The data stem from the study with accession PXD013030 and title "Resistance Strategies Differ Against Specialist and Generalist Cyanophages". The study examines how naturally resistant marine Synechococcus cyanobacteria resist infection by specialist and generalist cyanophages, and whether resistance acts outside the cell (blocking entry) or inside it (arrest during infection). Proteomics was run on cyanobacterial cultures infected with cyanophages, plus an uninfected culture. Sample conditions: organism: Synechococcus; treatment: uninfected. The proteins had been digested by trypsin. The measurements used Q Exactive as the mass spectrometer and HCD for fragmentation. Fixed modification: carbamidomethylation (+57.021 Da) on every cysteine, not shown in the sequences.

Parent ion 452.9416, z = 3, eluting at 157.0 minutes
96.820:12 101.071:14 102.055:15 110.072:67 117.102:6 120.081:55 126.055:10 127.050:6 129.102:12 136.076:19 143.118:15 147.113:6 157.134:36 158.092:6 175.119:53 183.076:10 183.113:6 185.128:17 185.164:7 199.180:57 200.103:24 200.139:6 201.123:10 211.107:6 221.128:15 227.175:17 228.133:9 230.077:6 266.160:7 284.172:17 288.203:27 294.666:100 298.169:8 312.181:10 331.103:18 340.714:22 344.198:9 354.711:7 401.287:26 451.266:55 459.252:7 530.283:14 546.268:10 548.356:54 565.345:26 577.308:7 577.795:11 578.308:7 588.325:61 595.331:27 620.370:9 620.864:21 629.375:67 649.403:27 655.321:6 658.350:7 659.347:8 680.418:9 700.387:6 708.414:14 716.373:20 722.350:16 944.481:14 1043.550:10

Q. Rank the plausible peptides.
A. VQRPNLTFILR
Conf.: very strong

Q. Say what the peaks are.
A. 175.12 is y(1)+ | 288.20 is y(2)+ | 401.29 is y(3)+ | 548.36 is y(4)+ | 649.40 is y(5)+ | 565.35 is y(9)++ | 629.38 is y(10)++ | 228.13 is b(2)+ | 595.33 is b(5)+ | 298.17 is b(5)++ | 708.41 is b(6)+ | 354.71 is b(6)++ | 158.09 is y(1)-NH3+ | 620.37 is y(10)-H2O++ | 620.86 is y(10)-NH3++ | 211.11 is b(2)-NH3+ | 578.31 is b(5)-NH3+ | 200.14 is a(2)+ | 680.42 is a(6)+ | 101.07 is Imm-Q | 120.08 is Imm-F

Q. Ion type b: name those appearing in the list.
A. b2, b5 and b6.

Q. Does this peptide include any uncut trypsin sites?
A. Missed cleavages: none.

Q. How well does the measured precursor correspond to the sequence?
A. Theory gives m/z 452.9419; the error is then -0.6 ppm.

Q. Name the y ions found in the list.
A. y1, y2, y3, y4, y5, y9 and y10.